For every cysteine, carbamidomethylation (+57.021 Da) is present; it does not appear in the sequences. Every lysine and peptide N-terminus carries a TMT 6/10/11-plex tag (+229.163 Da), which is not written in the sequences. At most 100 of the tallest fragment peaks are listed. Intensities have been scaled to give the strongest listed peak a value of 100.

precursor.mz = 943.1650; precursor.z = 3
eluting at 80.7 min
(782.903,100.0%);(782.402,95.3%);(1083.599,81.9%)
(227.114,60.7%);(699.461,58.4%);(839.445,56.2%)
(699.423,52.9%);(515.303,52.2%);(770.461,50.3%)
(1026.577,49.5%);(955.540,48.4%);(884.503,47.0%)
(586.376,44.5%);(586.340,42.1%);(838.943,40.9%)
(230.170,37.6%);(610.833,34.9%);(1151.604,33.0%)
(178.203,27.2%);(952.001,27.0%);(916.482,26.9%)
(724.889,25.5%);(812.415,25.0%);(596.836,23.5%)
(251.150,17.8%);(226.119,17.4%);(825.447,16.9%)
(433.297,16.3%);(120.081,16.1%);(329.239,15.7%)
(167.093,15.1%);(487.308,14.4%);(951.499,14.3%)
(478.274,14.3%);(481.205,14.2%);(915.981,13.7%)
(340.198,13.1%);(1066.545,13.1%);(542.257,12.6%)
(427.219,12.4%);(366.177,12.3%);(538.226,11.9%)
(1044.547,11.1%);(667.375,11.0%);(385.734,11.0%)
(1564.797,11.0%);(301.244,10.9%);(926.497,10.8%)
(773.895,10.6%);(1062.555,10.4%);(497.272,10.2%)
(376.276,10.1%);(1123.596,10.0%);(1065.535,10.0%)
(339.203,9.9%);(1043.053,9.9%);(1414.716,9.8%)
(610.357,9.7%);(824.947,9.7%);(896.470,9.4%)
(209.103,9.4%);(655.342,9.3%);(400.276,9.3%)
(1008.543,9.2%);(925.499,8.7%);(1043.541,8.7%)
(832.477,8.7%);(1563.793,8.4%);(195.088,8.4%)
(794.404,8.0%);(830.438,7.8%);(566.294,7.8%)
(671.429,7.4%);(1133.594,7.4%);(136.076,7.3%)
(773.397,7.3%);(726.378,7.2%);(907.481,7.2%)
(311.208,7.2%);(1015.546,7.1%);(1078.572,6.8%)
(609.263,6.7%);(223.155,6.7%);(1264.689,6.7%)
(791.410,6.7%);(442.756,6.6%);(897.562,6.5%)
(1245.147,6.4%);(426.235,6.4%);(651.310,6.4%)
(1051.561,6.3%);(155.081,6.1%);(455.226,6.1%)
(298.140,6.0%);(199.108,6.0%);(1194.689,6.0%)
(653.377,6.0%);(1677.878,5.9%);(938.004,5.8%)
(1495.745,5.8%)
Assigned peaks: 782.903: b(14)++ iso1, 782.402: b(14)++, 1083.599: b(10), 227.114: y(2), 839.445: b(15)++ iso1, 699.423: b(5), 515.303: b(3), 770.461: b(6), 1026.577: b(9), 955.540: b(8), 884.503: b(7), 586.340: b(4), 838.943: b(15)++, 230.170: cleaved tag, 610.833: b(11)++, 1151.604: y(12), 952.001: b(18)++ iso1, 916.482: b(17)++ iso1, 724.889: b(13)++, 251.150: internal HL, 226.119: internal PGA, 329.239: b(1), 167.093: internal GH-CO, 487.308: a(3), 951.499: b(18)++, 481.205: internal HLDD, 915.981: b(17)++, 340.198: y(3), 542.257: y(5), 366.177: internal HLD, 667.375: b(12)++, 1564.797: b(14) iso1, 301.244: a(1), 926.497: y(9), 773.895: b(14)-NH3++, 497.272: internal PGALSA, 339.203: internal LPGA, 1043.053: b(20)-NH3++, 209.103: y(2)-H2O, 655.342: y(6), 400.276: b(2), 1563.793: b(14), 195.088: internal GH, 830.438: b(15)-NH3++, 671.429: a(5), 1133.594: y(12)-H2O, 773.397: b(14)-H2O++, 726.378: y(7), 1078.572: b(21)-NH3++, 223.155: internal HL-CO, 1264.689: y(13), 426.235: internal PGALS, 1051.561: b(20)++, 155.081: internal PG, 455.226: y(4)
Match: VADALANAAGHLDDLPGALSALSDLHA [0.99]
Modifications: only the fixed ones
Elemental formula: C120[13C]4H200N33[15N]O41
Precursor mass error: +0.6 ppm
Intensity explained: 71%
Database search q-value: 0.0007
Neutral mass: 2826.473 Da
Peptide ends: one end was not made by the enzyme
Order not fixed by the main ion series: P16-G17, L19-S20, H26-A27

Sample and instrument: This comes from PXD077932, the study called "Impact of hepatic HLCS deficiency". The biological material was derived from Mus musculus. Sample conditions: run type: fraction series; material: liver; genotype: Hlcs floxed; time: 24 h fasted; tmt mix: eGFP-injected control and iCre-injected Hlcs liver knockout; fraction: 8. Peptides were generated by digestion with trypsin. MS2 spectra: HCD, acquired on Orbitrap Fusion Lumos.